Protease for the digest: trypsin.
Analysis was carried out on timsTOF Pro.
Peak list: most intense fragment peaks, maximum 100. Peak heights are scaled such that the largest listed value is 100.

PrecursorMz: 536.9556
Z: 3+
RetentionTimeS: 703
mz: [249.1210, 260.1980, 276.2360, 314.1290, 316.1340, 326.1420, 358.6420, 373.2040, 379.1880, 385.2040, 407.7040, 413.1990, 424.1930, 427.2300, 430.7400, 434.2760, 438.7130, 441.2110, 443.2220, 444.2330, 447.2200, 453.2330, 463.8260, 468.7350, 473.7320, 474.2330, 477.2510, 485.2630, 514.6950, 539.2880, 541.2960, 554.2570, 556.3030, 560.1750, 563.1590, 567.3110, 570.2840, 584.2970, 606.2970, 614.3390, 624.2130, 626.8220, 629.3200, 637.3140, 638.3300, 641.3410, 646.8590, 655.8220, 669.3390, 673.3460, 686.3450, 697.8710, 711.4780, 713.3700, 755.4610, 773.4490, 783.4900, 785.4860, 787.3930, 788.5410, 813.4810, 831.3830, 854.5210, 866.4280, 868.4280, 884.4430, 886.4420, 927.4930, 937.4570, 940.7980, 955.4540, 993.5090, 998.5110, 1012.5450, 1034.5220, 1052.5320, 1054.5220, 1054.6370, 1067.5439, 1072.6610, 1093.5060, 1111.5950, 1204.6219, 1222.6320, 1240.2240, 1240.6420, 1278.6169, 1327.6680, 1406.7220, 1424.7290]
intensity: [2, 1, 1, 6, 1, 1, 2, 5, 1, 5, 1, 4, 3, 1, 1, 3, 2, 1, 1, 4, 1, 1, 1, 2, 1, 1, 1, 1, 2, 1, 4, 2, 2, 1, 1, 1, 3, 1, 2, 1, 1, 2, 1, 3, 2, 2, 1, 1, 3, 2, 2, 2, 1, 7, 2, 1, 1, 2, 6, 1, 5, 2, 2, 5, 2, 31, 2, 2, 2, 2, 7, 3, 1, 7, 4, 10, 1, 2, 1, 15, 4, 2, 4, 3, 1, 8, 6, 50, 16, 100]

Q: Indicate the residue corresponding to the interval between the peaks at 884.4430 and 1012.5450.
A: The interval measures 128.1020 and matches lysine (K), residue mass 128.0950.

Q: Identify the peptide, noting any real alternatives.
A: AIPSEVKPNGTAAPEK, probability 99%

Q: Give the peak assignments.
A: y3 (373.2040), internal-PSEV (413.1990), y4 (444.2330), b11-NH3++ (539.2880), internal-PSEVK (541.2960), y11++ (556.3030), y13-NH3++ (655.8220), y7 (673.3460), y8 (787.3930), y9-H2O (866.4280), y9 (884.4430), b10 (993.5090), y10 (1012.5450), y11 (1111.5950), y12-H2O (1222.6320), y12 (1240.6420), y13 (1327.6680), y14-H2O (1406.7220), y14 (1424.7290)

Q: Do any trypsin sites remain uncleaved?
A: Missed cleavages: none.